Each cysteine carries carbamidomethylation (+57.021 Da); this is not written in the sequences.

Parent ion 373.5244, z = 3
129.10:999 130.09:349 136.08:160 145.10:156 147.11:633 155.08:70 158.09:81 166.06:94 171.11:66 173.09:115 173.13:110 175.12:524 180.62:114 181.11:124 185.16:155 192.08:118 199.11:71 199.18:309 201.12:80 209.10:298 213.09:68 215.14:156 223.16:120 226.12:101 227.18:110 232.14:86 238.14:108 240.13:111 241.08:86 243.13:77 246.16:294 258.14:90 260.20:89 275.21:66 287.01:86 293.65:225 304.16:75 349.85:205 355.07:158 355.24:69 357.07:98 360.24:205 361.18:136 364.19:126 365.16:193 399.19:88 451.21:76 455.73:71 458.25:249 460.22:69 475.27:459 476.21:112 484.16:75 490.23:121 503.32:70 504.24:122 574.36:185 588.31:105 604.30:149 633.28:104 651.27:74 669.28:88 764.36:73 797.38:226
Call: AHISYREDK
Confidence: high
Modified residues: none | Theoretical neutral mass: 1117.5516 Da | From protein: non-specific serine/threonine protein kinase (692729, A0A8R2DNZ4) | Protein positions: 172-180 | Species: Bombyx mori | Stretches of unproven order: S4-D8
Peak annotations:
129.10 999 y1-H2O
130.09 349 y1-NH3
136.08 160 imm. Y
145.10 156 unknown
147.11 633 y1
155.08 70 unknown
158.09 81 unknown
166.06 94 unknown
171.11 66 unknown
173.09 115 unknown
173.13 110 unknown
175.12 524 unknown
180.62 114 unknown
181.11 124 a2
185.16 155 unknown
192.08 118 unknown
199.11 71 unknown
199.18 309 unknown
201.12 80 unknown
209.10 298 b2
213.09 68 unknown
215.14 156 unknown
223.16 120 unknown
226.12 101 unknown
227.18 110 unknown
232.14 86 unknown
238.14 108 unknown
240.13 111 unknown
241.08 86 unknown
243.13 77 unknown
246.16 294 unknown
258.14 90 unknown
260.20 89 unknown
275.21 66 unknown
287.01 86 unknown
293.65 225 unknown
304.16 75 unknown
349.85 205 y8+++
355.07 158 unknown
355.24 69 unknown
357.07 98 unknown
360.24 205 unknown
361.18 136 unknown
364.19 126 unknown
365.16 193 unknown
399.19 88 y6++
451.21 76 unknown
455.73 71 y7++
458.25 249 unknown
460.22 69 unknown
475.27 459 unknown
476.21 112 unknown
484.16 75 unknown
490.23 121 unknown
503.32 70 unknown
504.24 122 unknown
574.36 185 unknown
588.31 105 unknown
604.30 149 unknown
633.28 104 unknown
651.27 74 unknown
669.28 88 unknown
764.36 73 unknown
797.38 226 y6

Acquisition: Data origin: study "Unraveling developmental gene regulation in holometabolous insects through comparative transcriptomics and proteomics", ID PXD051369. This sample is of Bombyx mori origin. Experimental condition: material: whole animal; time: pupa, day 3 post-pupation; stage: pupa. The digestion used trypsin. Instrument = Orbitrap Exploris 480; fragmentation = HCD.